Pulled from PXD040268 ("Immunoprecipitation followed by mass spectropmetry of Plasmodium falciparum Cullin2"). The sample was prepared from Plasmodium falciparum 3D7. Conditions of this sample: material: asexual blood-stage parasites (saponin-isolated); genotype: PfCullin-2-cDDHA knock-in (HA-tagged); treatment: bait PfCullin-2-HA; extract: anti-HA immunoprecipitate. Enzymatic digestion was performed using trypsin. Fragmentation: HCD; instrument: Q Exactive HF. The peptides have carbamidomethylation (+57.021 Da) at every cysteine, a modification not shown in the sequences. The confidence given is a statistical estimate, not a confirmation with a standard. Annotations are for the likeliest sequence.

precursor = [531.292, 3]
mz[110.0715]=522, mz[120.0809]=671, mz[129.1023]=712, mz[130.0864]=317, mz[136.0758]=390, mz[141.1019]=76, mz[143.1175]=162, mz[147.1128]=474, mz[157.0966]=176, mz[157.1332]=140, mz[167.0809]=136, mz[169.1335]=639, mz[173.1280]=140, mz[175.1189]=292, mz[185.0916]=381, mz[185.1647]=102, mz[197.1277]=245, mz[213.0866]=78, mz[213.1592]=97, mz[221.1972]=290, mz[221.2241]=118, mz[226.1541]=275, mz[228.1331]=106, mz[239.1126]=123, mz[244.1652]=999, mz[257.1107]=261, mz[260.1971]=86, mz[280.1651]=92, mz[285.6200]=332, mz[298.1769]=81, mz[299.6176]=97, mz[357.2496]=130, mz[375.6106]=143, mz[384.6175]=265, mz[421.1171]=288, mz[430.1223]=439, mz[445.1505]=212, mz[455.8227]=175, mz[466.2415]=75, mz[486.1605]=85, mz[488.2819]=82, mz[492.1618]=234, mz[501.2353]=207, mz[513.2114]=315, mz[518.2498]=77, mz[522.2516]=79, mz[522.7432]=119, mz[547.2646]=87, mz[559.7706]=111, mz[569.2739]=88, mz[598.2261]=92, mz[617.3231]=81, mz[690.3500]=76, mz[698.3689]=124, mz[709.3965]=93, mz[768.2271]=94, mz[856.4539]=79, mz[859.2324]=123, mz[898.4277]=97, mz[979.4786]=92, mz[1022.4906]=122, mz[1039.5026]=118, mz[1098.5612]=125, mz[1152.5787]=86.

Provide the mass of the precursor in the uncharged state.
1590.854 Da, calculated as (m/z − 1.00728) × 3.

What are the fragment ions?
m/z 147.1128: y1 +K
m/z 244.1652: y2 +P
m/z 357.2496: y3 +L
m/z 298.1769: y5^2 +HT
m/z 709.3965: y6 +N
m/z 856.4539: y7 +F
m/z 1098.5612: y9 +NQ
m/z 698.3689: y12^2 +PSI
m/z 197.1277: b2 +VP
m/z 129.1023: y1-H2O
m/z 130.0864: y1-NH3
m/z 226.1541: y2-H2O
m/z 169.1335: a2
m/z 466.2415: NHTL internal
m/z 110.0715: immonium H
m/z 120.0809: immonium F

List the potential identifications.
VPPSINQFNHTLPK 99%

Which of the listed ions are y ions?
y1, y2, y3, y5, y6, y7, y9 and y12.

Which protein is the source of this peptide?
60S ribosomal protein L7a (PF3D7_1424400, Q8ILL2), residues 90 to 103.

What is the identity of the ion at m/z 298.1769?
Ion y5^2 is the peak at m/z 298.1769: the last 5 residues (HTLPK), charge 2+.